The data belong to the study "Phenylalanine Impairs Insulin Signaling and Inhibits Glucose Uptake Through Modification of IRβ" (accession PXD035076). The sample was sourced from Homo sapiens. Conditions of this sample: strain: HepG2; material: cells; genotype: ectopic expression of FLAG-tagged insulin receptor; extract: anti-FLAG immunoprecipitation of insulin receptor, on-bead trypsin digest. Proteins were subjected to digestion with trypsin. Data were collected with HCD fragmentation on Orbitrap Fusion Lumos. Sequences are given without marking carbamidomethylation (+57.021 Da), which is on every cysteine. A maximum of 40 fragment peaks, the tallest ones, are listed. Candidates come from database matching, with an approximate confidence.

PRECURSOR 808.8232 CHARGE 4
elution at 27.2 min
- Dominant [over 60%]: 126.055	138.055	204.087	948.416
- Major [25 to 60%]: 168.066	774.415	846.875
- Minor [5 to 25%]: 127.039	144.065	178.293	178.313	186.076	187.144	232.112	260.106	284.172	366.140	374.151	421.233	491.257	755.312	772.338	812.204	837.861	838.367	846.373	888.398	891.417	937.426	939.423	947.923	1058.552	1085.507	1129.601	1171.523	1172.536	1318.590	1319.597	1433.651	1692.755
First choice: CVN(HexNAc2Hex7)FSFCQDLHHK
Match confidence: 0.90
PTMs: an N-glycan of composition HexNAc2Hex7 on N3; Calculated monoisotopic mass: 3231.2629 Da; Error: +0.2 ppm; Bonds covered: 6 of 12; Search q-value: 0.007; From protein: Insulin receptor (INSR, P06213); Position in protein: 280-292; Observed mass: 3231.264 Da
Explained peaks: y2 +HK = 284.172; y3 +H = 421.233; y7 = 937.426; y9 +SF = 1171.523; y10 +F = 1318.590; b2 +CV = 260.106; b3 +N = 374.151; b6 +FSF = 755.312; a2 = 232.112; oxonium HexNAc fragment = 138.055; oxonium HexNAc fragment = 144.065; oxonium HexNAc-2H2O = 168.066; oxonium HexNAc-H2O = 186.076; oxonium HexNAc = 204.087; oxonium HexHexNAc = 366.140; Y0++ = 846.373; Y1++ = 947.923; y10 iso1 = 1319.597